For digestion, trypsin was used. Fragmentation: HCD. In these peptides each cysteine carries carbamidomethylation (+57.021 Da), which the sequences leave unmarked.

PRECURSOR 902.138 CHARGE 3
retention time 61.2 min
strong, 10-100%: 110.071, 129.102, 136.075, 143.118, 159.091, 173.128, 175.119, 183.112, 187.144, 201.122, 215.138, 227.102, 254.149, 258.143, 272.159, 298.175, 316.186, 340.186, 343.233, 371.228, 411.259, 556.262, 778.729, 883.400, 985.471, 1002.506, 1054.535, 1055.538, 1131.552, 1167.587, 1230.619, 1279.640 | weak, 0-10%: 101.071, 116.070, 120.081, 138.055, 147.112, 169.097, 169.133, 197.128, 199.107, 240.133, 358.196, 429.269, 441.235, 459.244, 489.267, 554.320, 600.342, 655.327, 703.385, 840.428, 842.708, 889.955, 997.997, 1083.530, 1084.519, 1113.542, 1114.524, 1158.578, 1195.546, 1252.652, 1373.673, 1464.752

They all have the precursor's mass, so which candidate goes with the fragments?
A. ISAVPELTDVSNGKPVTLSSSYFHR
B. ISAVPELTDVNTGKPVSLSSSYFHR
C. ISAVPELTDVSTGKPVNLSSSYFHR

B
The b and y ions that match come to 12 for A, 15 for B and 12 for C.

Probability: 0.99
Annotation:
1167.59	y21(2+)
254.15	b3-H2O
272.16	b3
1279.64	y11
343.23	a4
183.11	b2-H2O
187.14	int(LT-CO)
215.14	int(LT)
227.10	int(PE)
175.12	y1
201.12	b2
258.14	int(SAV)
371.23	b4
556.26	int(PELTD)
1054.54	y19(2+)
340.19	int(PEL)
173.13	a2
136.08	Y immonium
110.07	H immonium
883.40	y7
1158.58	y21-H2O(2+)
1083.53	y9
998.00	y18(2+)
240.13	int(SAV-H2O)
120.08	F immonium
441.24	y3-H2O
1252.65	y23(2+)
889.96	y16(2+)
199.11	int(PE-CO)
1464.75	y13
459.24	y3
840.43	y15(2+)
169.13	int(VP-CO)
655.33	int(PELTDV)
197.13	int(VP)